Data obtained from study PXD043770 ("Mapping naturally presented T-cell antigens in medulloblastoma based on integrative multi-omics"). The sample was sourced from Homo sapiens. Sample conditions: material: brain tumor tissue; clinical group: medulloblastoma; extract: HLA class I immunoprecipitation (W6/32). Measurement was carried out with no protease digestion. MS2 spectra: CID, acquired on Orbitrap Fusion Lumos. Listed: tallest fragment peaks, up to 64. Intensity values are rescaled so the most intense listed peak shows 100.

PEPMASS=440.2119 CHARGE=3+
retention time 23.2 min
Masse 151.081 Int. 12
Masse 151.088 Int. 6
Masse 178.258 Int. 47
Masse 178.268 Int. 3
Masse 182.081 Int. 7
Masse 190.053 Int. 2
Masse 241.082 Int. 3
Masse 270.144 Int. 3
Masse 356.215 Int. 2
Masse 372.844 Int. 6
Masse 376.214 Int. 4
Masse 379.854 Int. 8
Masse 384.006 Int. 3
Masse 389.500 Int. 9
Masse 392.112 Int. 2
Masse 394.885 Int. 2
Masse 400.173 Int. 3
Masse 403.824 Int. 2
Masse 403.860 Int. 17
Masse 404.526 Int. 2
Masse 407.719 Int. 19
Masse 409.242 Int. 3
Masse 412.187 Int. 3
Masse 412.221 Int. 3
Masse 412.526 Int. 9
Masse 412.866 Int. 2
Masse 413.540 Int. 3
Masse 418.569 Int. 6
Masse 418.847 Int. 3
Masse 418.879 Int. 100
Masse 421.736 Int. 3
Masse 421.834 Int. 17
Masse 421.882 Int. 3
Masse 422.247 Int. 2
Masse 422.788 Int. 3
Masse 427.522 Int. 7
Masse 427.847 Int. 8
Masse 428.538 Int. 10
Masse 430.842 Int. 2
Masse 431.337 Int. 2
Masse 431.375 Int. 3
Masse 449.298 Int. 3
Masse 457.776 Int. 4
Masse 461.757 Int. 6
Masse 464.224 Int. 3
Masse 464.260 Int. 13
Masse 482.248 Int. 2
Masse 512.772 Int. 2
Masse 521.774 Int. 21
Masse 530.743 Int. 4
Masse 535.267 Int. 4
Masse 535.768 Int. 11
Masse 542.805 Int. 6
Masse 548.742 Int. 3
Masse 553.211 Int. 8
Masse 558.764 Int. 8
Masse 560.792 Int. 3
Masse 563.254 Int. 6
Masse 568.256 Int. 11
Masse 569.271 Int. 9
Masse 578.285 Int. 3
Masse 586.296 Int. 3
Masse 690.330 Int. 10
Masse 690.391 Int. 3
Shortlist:
  M(ox)EDIPGRGHKY	0.99
Molecular formula: C56H87N17O18S | Matched intensity: 35% | Bonds covered: 5 of 10 | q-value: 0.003 | Protein match: Latexin (LXN, Q9BS40) | Residues: 42-52 | Observed mass: 1317.614 Da
Fragment annotation: [(182.08, "y1"), (407.72, "y7^2+"), (464.26, "y8^2+"), (521.77, "y9^2+"), (586.30, "y10^2+"), (392.11, "b3"), (569.27, "b10^2+"), (512.77, "y9-H2O^2+"), (418.88, "prec-CH4SO^3+")]